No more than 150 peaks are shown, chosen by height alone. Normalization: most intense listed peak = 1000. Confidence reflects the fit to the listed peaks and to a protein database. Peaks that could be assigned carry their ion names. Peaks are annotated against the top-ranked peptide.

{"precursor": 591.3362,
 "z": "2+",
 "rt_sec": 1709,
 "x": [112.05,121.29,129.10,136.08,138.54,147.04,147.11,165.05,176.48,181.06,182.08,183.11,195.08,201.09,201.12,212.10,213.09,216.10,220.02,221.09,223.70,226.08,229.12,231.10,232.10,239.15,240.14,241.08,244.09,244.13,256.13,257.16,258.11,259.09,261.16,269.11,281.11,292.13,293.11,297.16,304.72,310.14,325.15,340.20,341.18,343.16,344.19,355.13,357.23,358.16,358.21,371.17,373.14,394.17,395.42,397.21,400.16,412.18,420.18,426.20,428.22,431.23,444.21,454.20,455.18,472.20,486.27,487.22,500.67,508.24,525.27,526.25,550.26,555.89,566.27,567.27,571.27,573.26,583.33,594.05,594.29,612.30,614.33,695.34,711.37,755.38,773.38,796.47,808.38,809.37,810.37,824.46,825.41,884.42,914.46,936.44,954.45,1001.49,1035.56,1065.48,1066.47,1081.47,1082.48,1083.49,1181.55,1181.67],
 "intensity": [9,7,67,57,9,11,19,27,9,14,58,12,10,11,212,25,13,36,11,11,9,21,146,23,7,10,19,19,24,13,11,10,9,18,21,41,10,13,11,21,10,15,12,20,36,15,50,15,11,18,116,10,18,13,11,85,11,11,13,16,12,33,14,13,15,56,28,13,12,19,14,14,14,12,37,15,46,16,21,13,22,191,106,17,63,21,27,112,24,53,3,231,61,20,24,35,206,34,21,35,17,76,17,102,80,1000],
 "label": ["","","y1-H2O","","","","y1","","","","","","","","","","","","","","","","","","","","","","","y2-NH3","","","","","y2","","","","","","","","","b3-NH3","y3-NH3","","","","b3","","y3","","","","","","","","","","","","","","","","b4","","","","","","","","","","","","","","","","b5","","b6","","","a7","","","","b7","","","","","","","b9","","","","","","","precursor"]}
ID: RISEQPLPNK
ID confidence: almost certain, 99%
Modified residues: none | Theoretical neutral mass: 1180.6564 Da | Error: +1.2 ppm | Intensity explained: 40% | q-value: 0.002
Another precursor seems to contribute: VEENVSQKSY/2 at m/z 591.79, with y1 182.08, b2 229.12, y2 269.11, b3 358.16, y3 397.21, b4 472.20, y4 525.27, b5 571.27, y5 612.30, y7 825.41, b8 914.46, y8 954.45, b9 1001.49, y9 1083.49

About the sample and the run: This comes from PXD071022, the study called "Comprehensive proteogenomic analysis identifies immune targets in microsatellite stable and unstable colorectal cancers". The biological material was derived from Homo sapiens. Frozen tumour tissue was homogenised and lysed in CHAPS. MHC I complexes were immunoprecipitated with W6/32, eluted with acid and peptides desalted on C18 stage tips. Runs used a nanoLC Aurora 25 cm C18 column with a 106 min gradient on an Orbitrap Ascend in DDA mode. Measurement was carried out with no protease digestion. MS instrument: Orbitrap Ascend.